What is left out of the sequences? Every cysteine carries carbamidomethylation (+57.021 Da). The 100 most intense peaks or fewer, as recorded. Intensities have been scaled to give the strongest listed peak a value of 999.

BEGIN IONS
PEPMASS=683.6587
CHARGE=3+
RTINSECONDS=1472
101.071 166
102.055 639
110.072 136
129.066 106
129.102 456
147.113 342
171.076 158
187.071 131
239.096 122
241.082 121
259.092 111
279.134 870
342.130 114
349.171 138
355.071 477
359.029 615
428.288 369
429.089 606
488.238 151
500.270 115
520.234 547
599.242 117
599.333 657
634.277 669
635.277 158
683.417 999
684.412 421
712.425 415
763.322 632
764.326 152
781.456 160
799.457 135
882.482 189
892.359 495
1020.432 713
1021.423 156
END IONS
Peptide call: KLEEVLSTEGAEENGNSDK
P(correct): 0.99
Mods: none | Elemental formula: C83H137N23O37 | Monoisotopic mass: 2047.9546 Da | Precursor mass error: -0.1 ppm | Intensity explained: 58% | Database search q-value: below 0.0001 | Protein's organism: Homo sapiens | Measured neutral mass: 2047.954 Da
Annotated peaks: int(GA-CO) at 101.071, imm(E) at 102.055, int(GA) at 129.066, y1-H2O at 129.102, y1 at 147.113, int(EG) at 187.071, int(EE-H2O) at 241.082, int(EE) at 259.092, y3 at 349.171, b4 at 500.270, y5 at 520.234, b5 at 599.333, y6 at 634.277, y6 13C at 635.277, b6 at 712.425, y7 at 763.322, y7 13C at 764.326, b7-H2O at 781.456, b7 at 799.457, b8-H2O at 882.482, y8 at 892.359, y10 at 1020.432

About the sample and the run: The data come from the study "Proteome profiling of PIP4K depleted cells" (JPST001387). Species sampled: Homo sapiens. Experimental condition: strain: U2OS; material: cells. The enzyme used for digestion was trypsin. The mass spectrometer used for acquisition was Q Exactive.